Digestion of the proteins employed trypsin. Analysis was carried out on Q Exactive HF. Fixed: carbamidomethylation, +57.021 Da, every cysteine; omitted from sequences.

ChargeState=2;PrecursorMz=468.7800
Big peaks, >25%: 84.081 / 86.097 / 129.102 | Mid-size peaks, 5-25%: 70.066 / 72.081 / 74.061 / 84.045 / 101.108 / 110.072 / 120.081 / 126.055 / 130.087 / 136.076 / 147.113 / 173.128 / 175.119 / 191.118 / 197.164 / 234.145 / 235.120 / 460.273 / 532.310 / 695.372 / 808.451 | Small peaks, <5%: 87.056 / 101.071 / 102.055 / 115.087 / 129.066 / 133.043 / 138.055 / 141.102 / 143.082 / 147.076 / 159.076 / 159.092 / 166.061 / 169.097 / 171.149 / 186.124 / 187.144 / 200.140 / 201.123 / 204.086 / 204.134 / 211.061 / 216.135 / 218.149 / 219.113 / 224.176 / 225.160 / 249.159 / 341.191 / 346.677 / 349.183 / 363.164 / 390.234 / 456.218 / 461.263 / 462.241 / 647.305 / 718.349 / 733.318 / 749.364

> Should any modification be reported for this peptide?
None.

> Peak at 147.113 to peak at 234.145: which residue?
They sit 87.032 apart, and that matches serine (S) (residue mass 87.032).

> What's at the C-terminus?
K = lysine.

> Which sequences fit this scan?
KLYAAGVSK (0.99)

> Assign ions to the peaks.
y1: 147.113
y2: 234.145
y4: 390.234
y6: 532.310
y7: 695.372
y8: 808.451
y1-H2O: 129.102
y1-NH3: 130.087
y2-H2O: 216.135
b2-H2O: 224.176
b2-NH3: 225.160
a1: 101.108
YAAG internal: 363.164
imm V: 72.081
imm K-NH3: 84.081
imm L/I: 86.097
imm Y: 136.076

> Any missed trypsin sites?
Missed cleavage count: 1; located after K1.

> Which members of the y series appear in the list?
y1, y2, y4, y6, y7 and y8.

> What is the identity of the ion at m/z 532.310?
Peak m/z 532.310 -> y6: the last 6 residues (AAGVSK), charge 1+.

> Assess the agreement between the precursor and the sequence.
Theoretical m/z = 468.7793, thus error = +1.5 ppm.